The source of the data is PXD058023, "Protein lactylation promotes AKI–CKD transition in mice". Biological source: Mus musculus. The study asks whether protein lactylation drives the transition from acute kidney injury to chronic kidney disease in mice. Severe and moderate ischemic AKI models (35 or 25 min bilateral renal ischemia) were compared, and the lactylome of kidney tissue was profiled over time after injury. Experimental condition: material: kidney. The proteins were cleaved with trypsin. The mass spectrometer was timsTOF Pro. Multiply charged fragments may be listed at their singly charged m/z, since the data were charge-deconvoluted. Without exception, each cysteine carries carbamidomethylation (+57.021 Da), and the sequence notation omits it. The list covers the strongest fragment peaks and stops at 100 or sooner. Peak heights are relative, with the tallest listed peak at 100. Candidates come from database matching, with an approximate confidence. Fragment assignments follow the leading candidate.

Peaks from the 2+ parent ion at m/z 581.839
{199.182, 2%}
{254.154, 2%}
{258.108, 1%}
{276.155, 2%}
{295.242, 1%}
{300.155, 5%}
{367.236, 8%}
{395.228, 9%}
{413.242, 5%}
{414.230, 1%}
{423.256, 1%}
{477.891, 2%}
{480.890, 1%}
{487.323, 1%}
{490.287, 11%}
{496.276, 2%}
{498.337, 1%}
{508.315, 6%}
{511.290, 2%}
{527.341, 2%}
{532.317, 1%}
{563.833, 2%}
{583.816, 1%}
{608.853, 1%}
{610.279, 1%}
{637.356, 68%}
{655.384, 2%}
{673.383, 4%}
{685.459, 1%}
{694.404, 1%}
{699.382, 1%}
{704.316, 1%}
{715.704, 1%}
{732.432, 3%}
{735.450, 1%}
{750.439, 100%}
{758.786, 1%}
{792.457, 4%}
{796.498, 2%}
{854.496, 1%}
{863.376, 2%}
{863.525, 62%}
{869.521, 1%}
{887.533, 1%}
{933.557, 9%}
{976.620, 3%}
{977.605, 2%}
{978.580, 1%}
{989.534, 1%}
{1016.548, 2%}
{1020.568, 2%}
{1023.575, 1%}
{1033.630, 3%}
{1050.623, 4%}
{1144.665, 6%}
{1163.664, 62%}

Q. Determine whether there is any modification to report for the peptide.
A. Yes, specifically hydroxyisobutyrylation on K7.

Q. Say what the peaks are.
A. 276.155 y2 +EK | 490.287 y3 +K[hydroxyisobutyryl] | 637.356 y4 +F | 750.439 y5 +L | 863.525 y6 +I | 976.620 y7 +I | 1033.630 y8 +G | 300.155 b3 +EGI | 413.242 b4 +I | 673.383 b6 +LF | 887.533 b7 +K[hydroxyisobutyryl] | 732.432 y5-H2O | 423.256 y6-H2O²⁺ | 395.228 b4-H2O | 508.315 b5-H2O | 655.384 b6-H2O | 869.521 b7-H2O

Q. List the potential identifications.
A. EGIILFK[hydroxyisobutyryl]EK (strong)